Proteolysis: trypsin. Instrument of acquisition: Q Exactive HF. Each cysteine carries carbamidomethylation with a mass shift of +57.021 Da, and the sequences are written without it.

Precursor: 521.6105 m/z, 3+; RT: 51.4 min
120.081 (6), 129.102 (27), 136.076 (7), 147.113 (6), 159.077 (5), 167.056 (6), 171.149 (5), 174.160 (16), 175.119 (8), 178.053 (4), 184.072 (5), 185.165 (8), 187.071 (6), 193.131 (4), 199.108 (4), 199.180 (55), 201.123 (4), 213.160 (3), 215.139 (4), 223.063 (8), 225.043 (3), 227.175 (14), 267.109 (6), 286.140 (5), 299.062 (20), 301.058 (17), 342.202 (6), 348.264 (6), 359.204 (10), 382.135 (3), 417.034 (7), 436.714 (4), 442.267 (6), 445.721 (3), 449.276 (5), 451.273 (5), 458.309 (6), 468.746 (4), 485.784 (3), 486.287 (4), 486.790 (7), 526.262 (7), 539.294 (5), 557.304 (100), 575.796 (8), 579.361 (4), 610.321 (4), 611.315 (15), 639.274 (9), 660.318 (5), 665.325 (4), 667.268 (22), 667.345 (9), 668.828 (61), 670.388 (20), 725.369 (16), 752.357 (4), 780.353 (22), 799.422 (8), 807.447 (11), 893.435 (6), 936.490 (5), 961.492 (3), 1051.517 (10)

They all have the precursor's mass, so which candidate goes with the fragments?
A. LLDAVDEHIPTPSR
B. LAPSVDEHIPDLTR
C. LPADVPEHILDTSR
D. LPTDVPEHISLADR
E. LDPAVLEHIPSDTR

The answer is A. Matched b and y ions per candidate: 16 for A, 2 for B, 2 for C, 2 for D and 2 for E.

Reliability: near certain, 99%
Identified fragments: y1 (175.12), y3 (359.20), y5 (557.30), y6 (670.39), y7 (807.45), y8 (936.49), y8^2 (468.75), y9 (1051.52), y9^2 (526.26), y10^2 (575.80), y11^2 (611.32), y12^2 (668.83), y13^2 (725.37), b2 (227.18), b3 (342.20), b8 (893.44), y5-18 (539.29), y12-17^2 (660.32), a2 (199.18), internal-DA-28 (159.08), internal-DA (187.07), internal-PT (199.11), internal-EH (267.11), internal-DAV (286.14), internal-DEH (382.14)